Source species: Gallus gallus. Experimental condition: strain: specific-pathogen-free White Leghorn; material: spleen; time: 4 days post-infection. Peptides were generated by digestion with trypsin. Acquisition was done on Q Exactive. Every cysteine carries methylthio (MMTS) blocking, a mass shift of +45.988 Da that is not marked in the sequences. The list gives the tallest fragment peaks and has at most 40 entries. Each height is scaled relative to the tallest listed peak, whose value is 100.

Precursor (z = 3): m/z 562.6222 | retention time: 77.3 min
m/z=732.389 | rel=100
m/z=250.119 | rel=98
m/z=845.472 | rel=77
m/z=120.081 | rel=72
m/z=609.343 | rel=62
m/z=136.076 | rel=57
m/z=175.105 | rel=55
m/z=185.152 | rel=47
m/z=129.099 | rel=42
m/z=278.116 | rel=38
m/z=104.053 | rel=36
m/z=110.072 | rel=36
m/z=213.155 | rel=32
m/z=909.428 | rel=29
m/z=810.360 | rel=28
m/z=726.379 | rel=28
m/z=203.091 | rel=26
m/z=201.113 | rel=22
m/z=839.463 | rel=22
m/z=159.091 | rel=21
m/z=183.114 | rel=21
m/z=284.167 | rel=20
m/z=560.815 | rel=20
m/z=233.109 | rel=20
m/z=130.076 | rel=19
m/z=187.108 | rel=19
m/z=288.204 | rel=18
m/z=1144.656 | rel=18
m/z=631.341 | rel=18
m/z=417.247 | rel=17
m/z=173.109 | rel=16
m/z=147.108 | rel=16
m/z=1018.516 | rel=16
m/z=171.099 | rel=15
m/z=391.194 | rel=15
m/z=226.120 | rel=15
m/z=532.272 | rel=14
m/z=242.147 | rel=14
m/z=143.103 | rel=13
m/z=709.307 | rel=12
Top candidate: MAAQTSASVLAEELHK
Assignment confidence: 0.60
Measured neutral mass: 1684.845 Da
Marked peaks:
ion	m/z
Imm-M	104.053
Imm-H	110.072
y2	284.167
y6	726.379
y7	839.463